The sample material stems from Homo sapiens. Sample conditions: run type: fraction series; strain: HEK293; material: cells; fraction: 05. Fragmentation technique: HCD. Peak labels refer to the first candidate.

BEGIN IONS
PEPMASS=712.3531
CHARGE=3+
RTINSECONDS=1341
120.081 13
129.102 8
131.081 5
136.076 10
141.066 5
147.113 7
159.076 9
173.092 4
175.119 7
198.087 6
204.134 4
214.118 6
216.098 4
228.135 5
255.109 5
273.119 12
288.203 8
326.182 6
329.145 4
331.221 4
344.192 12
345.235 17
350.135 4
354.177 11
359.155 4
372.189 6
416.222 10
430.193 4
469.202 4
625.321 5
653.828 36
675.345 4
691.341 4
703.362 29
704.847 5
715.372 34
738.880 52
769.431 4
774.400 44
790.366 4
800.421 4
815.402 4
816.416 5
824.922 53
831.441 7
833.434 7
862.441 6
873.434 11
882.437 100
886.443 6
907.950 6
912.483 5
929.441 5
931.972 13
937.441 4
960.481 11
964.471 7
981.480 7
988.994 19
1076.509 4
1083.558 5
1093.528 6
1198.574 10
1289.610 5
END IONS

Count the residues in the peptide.
Length: 23 residues.

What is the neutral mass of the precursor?
2134.037 Da; that is (m/z − 1.00728) times 3.

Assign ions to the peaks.
831.441 is y8, 416.222 is y8²⁺, 1093.528 is y10, 625.321 is y12²⁺, 653.828 is y13²⁺, 703.362 is y14²⁺, 738.880 is y15²⁺, 774.400 is y16²⁺, 824.922 is y17²⁺, 882.437 is y18²⁺, 931.972 is y19²⁺, 960.481 is y20²⁺, 988.994 is y21²⁺, 159.076 is b2, 216.098 is b3, 273.119 is b4, 372.189 is b5, 929.441 is y9-NH3, 1076.509 is y10-NH3, 1289.610 is y13-NH3, 816.416 is y17-NH3²⁺, 873.434 is y18-H2O²⁺, 141.066 is b2-H2O, 198.087 is b3-H2O, 255.109 is b4-H2O, 354.177 is b5-H2O, 469.202 is b6-H2O, 131.081 is a2, 344.192 is a5, 173.092 is internal-TA, 214.118 is internal-GGV, 228.135 is internal-AVG, 359.155 is internal-DTAA, 120.081 is immonium F

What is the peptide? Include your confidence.
1. GTGGVDTAAVGGVFDVSNADRLG | 99%

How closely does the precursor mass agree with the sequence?
Using the theoretical m/z of 712.3503, one obtains an error of +3.9 ppm.